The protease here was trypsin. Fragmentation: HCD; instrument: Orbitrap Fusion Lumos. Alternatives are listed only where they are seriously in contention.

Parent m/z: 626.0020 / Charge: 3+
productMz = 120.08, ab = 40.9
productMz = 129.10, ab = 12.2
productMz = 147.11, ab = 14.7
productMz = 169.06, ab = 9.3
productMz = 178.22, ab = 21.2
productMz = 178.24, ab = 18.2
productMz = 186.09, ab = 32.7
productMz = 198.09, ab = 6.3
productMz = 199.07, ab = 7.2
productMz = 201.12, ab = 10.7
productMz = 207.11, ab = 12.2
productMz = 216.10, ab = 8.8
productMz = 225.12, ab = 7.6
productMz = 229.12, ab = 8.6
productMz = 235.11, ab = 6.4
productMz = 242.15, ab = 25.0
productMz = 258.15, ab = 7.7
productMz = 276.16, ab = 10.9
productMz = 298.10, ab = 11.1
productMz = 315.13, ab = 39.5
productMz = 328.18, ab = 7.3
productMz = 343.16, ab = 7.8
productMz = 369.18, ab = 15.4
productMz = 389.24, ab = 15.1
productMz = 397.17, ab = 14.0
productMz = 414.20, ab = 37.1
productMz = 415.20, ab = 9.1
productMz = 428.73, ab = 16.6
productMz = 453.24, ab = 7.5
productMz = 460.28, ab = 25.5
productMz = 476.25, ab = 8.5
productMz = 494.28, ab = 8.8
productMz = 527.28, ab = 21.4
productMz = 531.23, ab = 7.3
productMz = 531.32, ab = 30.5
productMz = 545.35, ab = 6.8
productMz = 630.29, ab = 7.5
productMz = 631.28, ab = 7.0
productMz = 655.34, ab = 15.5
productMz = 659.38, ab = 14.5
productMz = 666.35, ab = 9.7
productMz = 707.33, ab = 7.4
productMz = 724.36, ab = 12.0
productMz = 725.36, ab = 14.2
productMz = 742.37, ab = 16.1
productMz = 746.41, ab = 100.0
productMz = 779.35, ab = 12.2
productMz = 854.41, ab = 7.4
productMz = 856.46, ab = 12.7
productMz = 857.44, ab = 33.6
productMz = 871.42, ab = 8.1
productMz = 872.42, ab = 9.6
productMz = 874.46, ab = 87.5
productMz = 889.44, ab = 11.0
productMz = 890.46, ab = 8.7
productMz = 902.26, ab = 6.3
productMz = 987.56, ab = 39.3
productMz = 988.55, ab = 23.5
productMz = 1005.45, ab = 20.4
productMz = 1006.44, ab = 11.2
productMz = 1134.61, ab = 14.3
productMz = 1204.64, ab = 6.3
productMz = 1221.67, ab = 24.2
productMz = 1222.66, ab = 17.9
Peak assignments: 147.11 is y1 +K | 276.16 is y2 +E | 389.24 is y3 +L | 460.28 is y4 +A | 531.32 is y5 +A | 659.38 is y6 +Q | 746.41 is y7 +S | 874.46 is y8 +Q | 987.56 is y9 +L | 494.28 is y9 2+ | 1134.61 is y10 +F | 1221.67 is y11 +S | 186.09 is b2 +AN | 315.13 is b3 +E | 414.20 is b4 +V | 527.28 is b5 +L | 655.34 is b6 +Q | 742.37 is b7 +S | 889.44 is b8 +F | 129.10 is y1-H2O | 258.15 is y2-H2O | 856.46 is y8-H2O | 857.44 is y8-NH3 | 428.73 is y8-H2O 2+ | 1204.64 is y11-NH3 | 666.35 is y12-H2O 2+ | 169.06 is b2-NH3 | 298.10 is b3-NH3 | 397.17 is b4-NH3 | 724.36 is b7-H2O | 871.42 is b8-H2O | 872.42 is b8-NH3 | 198.09 is internal QS-H2O | 201.12 is internal EV-CO | 207.11 is internal SF-CO | 216.10 is internal QS | 229.12 is internal EV | 235.11 is internal SF | 242.15 is internal LQ | 343.16 is internal NEV | 415.20 is internal QSQA | 476.25 is internal LQSF | 120.08 is F immonium
Sequence: ANEVLQSFLQSQAALEK (99%)
PTMs: none
Chemical formula: C82H134N22O28
Calculated mass: 1874.9738 Da
Backbone bonds with an ion: 15 of 16
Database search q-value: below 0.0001
Neutral mass: 1874.984 Da
Order not shown by the fragments: A1-N2